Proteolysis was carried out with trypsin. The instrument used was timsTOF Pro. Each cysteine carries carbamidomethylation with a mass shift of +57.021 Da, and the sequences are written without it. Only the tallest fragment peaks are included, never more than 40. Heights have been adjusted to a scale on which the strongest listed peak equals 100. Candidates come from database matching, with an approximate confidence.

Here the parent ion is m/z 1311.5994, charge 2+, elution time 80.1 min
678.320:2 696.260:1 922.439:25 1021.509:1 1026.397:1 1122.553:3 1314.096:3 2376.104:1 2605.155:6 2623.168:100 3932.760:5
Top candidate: SCGYEVNSFQNTLTVPFTGCNVK, 60%
Explained peaks:
678.320 2 y6
696.260 1 b6
922.439 25 y8
1021.509 1 y9
1026.397 1 b9-H2O
1122.553 3 y10
1314.096 3 ?
2376.104 1 ?
2605.155 6 ?
2623.168 100 ?
3932.760 5 ?